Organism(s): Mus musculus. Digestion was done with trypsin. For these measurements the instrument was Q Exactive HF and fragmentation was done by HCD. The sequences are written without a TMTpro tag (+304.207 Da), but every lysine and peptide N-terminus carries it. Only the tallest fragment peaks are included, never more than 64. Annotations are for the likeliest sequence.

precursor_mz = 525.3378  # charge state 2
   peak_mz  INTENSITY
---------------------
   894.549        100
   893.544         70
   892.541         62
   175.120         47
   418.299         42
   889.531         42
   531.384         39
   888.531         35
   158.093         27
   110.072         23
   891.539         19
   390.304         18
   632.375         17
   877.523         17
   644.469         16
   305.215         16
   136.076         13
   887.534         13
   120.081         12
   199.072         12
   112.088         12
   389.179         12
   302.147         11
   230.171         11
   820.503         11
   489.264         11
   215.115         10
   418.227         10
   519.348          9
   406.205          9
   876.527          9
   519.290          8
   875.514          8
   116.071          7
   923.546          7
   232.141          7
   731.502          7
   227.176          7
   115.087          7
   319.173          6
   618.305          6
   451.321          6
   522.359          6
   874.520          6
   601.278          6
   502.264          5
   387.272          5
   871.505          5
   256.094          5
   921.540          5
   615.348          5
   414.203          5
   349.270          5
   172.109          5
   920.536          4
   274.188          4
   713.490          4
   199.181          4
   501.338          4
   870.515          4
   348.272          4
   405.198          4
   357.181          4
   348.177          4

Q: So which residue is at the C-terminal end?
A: R, arginine.

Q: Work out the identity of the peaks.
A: y1 175.12 | b1 418.30 | b2 531.38 | y1-NH3 158.09 | a1 390.30 | y6 632.38 | b3 644.47 | tag ion 305.22 | immonium R-NH3 112.09 | y4-NH3 389.18 | y3-NH3 302.15 | y2-NH3 215.12 | y4 406.21 | y5 519.29 | y2 232.14 | b4 731.50 | y3 319.17 | y5-NH3 502.26 | y6-NH3 615.35 | b4-H2O 713.49

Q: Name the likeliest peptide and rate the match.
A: ILLSSGR
Estimated confidence: secure
Runners-up: n/a

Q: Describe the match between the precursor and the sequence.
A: Calculated m/z 525.3355 implies an error of +4.3 ppm.

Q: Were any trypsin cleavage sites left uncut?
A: None.